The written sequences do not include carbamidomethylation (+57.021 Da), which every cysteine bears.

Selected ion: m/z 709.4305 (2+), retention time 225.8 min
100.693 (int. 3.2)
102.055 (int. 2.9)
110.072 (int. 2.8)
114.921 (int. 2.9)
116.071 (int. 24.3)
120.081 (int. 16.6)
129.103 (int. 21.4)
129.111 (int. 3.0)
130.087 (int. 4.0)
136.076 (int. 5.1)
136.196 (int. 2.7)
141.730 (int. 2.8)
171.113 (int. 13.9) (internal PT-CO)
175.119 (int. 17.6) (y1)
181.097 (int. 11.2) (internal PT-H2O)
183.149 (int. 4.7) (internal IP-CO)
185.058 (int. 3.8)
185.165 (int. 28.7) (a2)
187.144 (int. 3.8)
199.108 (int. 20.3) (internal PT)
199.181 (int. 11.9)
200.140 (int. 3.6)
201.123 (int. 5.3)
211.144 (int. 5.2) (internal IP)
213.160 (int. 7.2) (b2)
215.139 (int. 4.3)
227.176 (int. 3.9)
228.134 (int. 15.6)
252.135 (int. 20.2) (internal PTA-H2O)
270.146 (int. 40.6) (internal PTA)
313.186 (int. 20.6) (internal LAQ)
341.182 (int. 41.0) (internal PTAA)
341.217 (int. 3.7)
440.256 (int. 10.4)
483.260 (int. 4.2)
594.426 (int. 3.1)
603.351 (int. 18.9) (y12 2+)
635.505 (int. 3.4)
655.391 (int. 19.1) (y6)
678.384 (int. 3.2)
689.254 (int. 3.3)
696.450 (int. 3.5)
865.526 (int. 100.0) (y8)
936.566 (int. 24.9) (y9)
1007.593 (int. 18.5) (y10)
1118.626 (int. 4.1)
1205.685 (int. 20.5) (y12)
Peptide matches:
* VIPTAAPLPALAQR	0.90
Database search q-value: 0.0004 | Source protein: Cytosol aminopeptidase domain-containing protein (TRIADDRAFT_64124, B3S3I0)

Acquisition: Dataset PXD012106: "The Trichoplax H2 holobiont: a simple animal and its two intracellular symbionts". Organism: Trichoplax sp. H2. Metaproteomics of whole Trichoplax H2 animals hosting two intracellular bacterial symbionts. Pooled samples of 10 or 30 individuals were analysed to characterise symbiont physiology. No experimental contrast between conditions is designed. Protease: trypsin. Which instrument and fragmentation? Q Exactive and HCD.